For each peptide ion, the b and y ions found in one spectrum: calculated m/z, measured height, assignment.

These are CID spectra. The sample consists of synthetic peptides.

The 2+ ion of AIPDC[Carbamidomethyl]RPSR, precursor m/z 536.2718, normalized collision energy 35
[
175.12=2 y1+
185.13=2 b2+
258.16=1 y4++
262.15=1 y2+
282.18=1 b3+
338.17=100 y5++
357.17=1 b6++
359.20=8 y3+
397.21=1 b4+
444.21=61 y7++
449.22=1 b8++
500.75=6 y8++
515.30=6 y4+
557.24=1 b5+
675.34=3 y5+
713.34=4 b6+
790.36=1 y6+
810.39=1 b7+
887.42=7 y7+
897.42=2 b8+
]

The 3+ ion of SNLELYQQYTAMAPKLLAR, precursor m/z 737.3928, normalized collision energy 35
[
236.67=1 y4++
246.16=1 y2+
300.71=1 y5++
315.17=7 b3+
349.24=2 y6++
359.24=1 y3+
384.76=5 y7++
444.21=8 b4+
450.28=1 y8++
472.32=1 y4+
536.32=4 y10++
557.29=12 b5+
600.42=1 y5+
617.85=3 y11++
681.88=8 y12++
697.47=6 y6+
720.36=14 b6+
745.91=12 y13++
768.51=3 y7+
848.41=2 b7+
869.93=1 b15++
883.98=100 y15++
899.55=3 y8+
926.47=1 b16++
948.51=88 y16++
970.59=2 y9+
976.47=1 b8+
1062.07=1 y18++
1071.63=1 y10+
1139.54=1 b9+
1234.70=2 y11+
1240.58=1 b10+
1311.62=1 b11+
1442.66=1 b12+
1513.70=1 b13+
]

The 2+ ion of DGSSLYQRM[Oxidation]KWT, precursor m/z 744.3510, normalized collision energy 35
[
260.09=1 b3+
306.14=5 y2+
347.12=1 b4+
433.22=1 y6++
434.24=2 y3+
454.22=1 b8++
460.20=2 b5+
514.75=2 y7++
527.73=1 b9++
571.29=3 y8++
581.28=2 y4+
591.78=5 b10++
614.81=5 y9++
623.27=3 b6+
658.33=4 y10++
684.82=100 b11++
686.84=64 y11++
737.38=4 y5+
751.33=1 b7+
865.43=6 y6+
907.43=6 b8+
1028.50=10 y7+
1054.46=5 b9+
1141.58=2 y8+
1182.56=15 b10+
1228.61=1 y9+
1315.65=1 y10+
1368.64=1 b11+
]

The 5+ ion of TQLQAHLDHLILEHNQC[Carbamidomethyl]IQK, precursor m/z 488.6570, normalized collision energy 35
[
138.09=1 y2++
147.11=3 y1+
230.11=58 b2+
274.65=1 y4++
275.17=2 y2+
309.82=1 y7+++
338.68=2 y5++
340.18=5 b6++
343.20=7 b3+
348.85=6 b9+++
386.54=18 b10+++
388.26=4 y3+
390.53=2 y9+++
395.70=20 y6++
396.72=7 b7++
424.23=15 b11+++
428.22=10 y10+++
454.24=6 b8++
464.23=11 y7++
465.92=24 y11+++
471.26=16 b4+
504.94=6 b13+++
511.60=25 y12+++
522.76=70 b9++
528.75=9 y8++
542.29=2 b5+
550.63=23 b14+++
579.31=35 b10++
585.29=99 y9++
587.64=22 y14+++
588.64=15 b15+++
631.33=5 b16+++
633.33=14 y15+++
635.85=2 b11++
641.83=100 y10++
676.34=14 y5+
679.35=8 b6+
684.67=14 b17+++
692.39=5 b12++
698.37=10 y11++
699.69=14 y17+++
722.37=2 b18+++
737.39=1 y18+++
756.91=6 b13++
765.06=1 b19+++
766.90=3 y12++
780.07=1 y19+++
790.39=8 y6+
792.44=1 b7+
824.42=2 y13++
825.44=1 b14++
880.96=2 y14++
882.46=1 b15++
907.46=2 b8+
927.45=2 y7+
1026.51=1 b17++
1044.52=1 b9+
1056.49=1 y8+
1157.61=1 b10+
1169.57=1 y9+
1169.61=1 y19++
1395.74=1 y11+
1649.88=1 b14+
]

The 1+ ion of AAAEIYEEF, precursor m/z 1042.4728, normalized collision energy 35
[
295.13=1 y2+
343.16=3 b4+
424.17=1 y3+
456.25=10 b5+
587.23=10 y4+
619.31=24 b6+
700.32=8 y5+
748.35=57 b7+
829.36=3 y6+
877.39=100 b8+
900.40=5 y7+
971.44=1 y8+
]

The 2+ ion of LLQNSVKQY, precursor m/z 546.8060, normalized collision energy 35
[
182.08=34 y1+
227.18=30 b2+
269.16=2 y4++
310.14=37 y2+
355.23=23 b3+
369.69=3 y6++
392.24=4 b7++
433.72=73 y7++
438.23=88 y3+
456.27=78 b8++
469.28=14 b4+
490.26=12 y8++
537.30=100 y4+
556.31=9 b5+
624.34=29 y5+
655.38=57 b6+
738.38=55 y6+
783.47=55 b7+
866.44=57 y7+
911.53=74 b8+
979.52=4 y8+
]